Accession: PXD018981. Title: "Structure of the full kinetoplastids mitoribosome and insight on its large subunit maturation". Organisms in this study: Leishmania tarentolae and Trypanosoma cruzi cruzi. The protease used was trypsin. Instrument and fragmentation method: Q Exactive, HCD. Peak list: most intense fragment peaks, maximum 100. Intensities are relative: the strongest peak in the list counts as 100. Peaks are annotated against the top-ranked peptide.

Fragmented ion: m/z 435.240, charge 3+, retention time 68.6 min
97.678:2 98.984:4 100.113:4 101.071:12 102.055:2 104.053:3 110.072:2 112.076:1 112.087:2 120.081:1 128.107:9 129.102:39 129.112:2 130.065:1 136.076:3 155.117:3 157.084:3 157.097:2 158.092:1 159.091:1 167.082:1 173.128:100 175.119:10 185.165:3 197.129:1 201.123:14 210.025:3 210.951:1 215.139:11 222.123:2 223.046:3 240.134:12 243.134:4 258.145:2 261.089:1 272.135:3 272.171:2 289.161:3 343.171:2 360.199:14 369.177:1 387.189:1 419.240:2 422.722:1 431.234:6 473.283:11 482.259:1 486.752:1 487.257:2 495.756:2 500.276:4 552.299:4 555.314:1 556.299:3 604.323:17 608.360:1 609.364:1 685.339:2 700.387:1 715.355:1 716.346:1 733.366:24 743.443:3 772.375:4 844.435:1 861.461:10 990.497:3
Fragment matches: y_1 at 175.119; y_2 at 289.161; y_3 at 360.199; y_4 at 473.283; y_5 at 604.323; y_6 at 733.366; y_7 at 861.461; y_7++ at 431.234; y_8 at 990.497; y_8++ at 495.756; y_9++ at 552.299; b_2 at 201.123; b_6 at 700.387; y_1-NH3 at 158.092; y_2-NH3 at 272.135; y_3-NH3 at 343.171; y_6-H2O at 715.355; y_6-NH3 at 716.346; y_7-NH3 at 844.435; y_7-NH3++ at 422.722; y_8-H2O++ at 486.752; b_10-H2O++ at 556.299; a_2 at 173.128; internal LE-CO at 215.139; internal EK-H2O at 240.134; internal LE at 243.134; internal EK at 258.145; internal EM at 261.089; internal EKE-H2O at 369.177; internal EKE at 387.189; Imm-E at 102.055; Imm-M at 104.053; Imm-R-NH3 at 112.087; Imm-R at 129.112; y_8-H2O++ 13C at 487.257
ID: TVLEKEMLANR
Probability: 99%
Chemical formula: C55H98N16O18S; Bond coverage: 9 of 10; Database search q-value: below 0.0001; Protein match: Uncharacterized protein (LtaPh_3431100, A0A640KRZ0); Position in protein: 999-1009; Organism: Leishmania tarentolae; Measured neutral mass: 1302.698 Da; Order not shown by the fragments: T1-V2